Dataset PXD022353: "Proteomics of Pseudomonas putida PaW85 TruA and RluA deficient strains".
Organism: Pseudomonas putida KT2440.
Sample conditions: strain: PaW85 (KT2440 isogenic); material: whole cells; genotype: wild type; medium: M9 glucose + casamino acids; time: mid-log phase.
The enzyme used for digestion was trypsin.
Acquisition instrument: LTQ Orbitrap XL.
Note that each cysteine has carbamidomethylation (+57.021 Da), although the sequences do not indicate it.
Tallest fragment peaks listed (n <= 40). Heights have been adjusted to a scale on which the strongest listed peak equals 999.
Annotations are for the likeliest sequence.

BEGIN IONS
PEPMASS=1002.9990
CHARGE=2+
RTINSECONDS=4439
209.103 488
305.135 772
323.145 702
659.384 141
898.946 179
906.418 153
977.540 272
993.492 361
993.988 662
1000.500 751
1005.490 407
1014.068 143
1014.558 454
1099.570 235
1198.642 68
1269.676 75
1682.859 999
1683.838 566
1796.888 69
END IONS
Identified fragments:
* 659.384 = y6
* 1000.500 = y9 +PED
* 1099.570 = y10 +V
* 1198.642 = y11 +V
* 1269.676 = y12 +A
* 1682.859 = y16
* 1796.888 = y17 +N
* 898.946 = y17^2
* 209.103 = b2 +HA
* 323.145 = b3 +N
* 906.418 = b9
* 1005.490 = b10 +V
* 305.135 = b3-H2O
* 993.988 = prec-H2O^2
What it could be: {"HANPCGVAVVPEDEGGIRK": "90%"}
Mods: only the fixed ones; Monoisotopic mass: 2003.9847 Da; Explained intensity: 76%; Cleavages seen: 7 of 18; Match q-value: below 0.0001; Taxon: Pseudomonas putida; Precursor neutral mass: 2003.983 Da; Residues the ladder does not order: H1-A2, P4-V7, P11-D13, E14-K19